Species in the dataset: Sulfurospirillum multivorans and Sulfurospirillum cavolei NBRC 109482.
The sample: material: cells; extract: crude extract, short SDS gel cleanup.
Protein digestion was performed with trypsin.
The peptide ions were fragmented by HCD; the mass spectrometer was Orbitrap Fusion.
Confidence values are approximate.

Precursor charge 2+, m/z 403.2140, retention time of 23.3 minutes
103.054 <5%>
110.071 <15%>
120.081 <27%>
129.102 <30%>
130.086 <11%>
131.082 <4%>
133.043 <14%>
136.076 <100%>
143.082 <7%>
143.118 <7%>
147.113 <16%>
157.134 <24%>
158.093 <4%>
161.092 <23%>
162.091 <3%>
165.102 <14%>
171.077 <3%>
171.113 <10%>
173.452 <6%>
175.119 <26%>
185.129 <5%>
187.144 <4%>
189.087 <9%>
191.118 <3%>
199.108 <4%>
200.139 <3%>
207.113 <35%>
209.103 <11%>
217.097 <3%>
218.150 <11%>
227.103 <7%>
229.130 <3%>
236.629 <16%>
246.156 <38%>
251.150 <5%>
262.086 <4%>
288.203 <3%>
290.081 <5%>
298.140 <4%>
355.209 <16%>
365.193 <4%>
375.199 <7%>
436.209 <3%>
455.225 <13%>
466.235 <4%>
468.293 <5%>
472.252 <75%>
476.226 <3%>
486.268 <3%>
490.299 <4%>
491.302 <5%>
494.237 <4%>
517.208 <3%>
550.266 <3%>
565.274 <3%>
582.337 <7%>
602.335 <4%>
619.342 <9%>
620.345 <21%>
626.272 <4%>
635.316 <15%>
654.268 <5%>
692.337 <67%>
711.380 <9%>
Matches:
#1 IGYPEAR (confident, 99%)
Monoisotopic mass: 804.4130 Da
Precursor error: +0.6 ppm
Share of listed intensity explained: 48%
What each peak is:
- 175.119: y1
- 246.156: y2
- 375.199: y3
- 472.252: y4
- 236.629: y4++
- 635.316: y5
- 692.337: y6
- 171.113: b2
- 158.093: y1-NH3
- 229.130: y2-NH3
- 455.225: y4-NH3
- 143.118: a2
- 199.108: int(PE-CO)
- 227.103: int(PE)
- 298.140: int(PEA)
- 136.076: imm. Y
Looks chimeric with: TSFC[Carbamidomethyl]ENLHAK (3+), giving y1 147.113, b2 189.087, y2 218.150, y3 355.209, y4 468.293, y5 582.337, y6 711.380